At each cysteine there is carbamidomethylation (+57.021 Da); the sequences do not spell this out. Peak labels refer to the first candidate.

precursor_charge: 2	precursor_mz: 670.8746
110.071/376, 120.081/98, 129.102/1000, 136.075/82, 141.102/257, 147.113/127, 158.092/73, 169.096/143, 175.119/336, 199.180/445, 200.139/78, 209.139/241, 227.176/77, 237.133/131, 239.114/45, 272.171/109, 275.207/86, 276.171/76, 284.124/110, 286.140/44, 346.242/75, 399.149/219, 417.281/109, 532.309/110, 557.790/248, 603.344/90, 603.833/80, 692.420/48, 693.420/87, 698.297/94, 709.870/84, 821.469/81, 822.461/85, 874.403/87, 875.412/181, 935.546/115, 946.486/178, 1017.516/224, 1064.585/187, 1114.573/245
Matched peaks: y1 at 147.11, y2 at 275.21, y3 at 346.24, y4 at 417.28, y5 at 532.31, y6 at 603.34, y9 at 946.49, y10 at 1017.52, y11 at 1114.57, y11++ at 557.79, b2 at 227.18, y1-H2O at 129.10, a2 at 199.18, PAD internal at 284.12, PADD internal at 399.15
Rank 1: IIPADDLADAAKK
Reliability: 0.99
Modifications: none | Calculated mass: 1339.7347 Da | Precursor error: -0.1 ppm | Explained intensity: 51% | Bond coverage: 9 of 12 | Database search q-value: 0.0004 | Stretches of unproven order: D5-L7

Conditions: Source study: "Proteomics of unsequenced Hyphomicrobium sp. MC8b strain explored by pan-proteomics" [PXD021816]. Species sampled: Hyphomicrobium sp. MC8b. Sample details: strain: MC8b; material: cells; medium: mineral minimal medium; time: exponential phase; genome: PRJEB40967. Digestion: trypsin. The data come from Q Exactive HF.